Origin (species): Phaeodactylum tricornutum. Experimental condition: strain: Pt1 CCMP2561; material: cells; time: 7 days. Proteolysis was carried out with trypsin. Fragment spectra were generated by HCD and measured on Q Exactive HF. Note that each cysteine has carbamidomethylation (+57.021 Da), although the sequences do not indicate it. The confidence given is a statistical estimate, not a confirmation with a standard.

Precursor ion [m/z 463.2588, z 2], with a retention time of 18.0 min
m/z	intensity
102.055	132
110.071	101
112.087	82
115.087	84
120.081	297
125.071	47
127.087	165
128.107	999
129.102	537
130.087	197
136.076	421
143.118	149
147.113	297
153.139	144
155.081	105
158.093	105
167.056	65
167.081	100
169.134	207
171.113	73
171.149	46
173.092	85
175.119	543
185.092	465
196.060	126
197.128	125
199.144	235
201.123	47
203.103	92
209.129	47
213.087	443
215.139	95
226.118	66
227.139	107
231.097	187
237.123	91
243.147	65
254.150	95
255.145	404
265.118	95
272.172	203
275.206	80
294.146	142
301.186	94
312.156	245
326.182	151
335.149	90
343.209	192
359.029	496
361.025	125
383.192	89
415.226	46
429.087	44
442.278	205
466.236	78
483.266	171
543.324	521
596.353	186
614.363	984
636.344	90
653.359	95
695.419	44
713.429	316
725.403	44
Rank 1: TEVLPPNR 95%
PTMs: none | Elemental formula: C40H68N12O13 | Bond coverage: 4 of 7 | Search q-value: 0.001 | Protein: Uncharacterized protein (PTTT1_LOCUS11125, A0A8J9S2C5) | Protein positions: 161-168 | Measured neutral mass: 924.503 Da | Order not shown by the fragments: T1-E2, P5-N7
Interpreted peaks:
102.055 Imm-E
112.087 Imm-R-NH3
158.093 y1-NH3
175.119 y1
203.103 a2
213.087 b2-H2O
231.097 b2
312.156 b3-H2O
466.236 y4-NH3
483.266 y4
596.353 y5
695.419 y6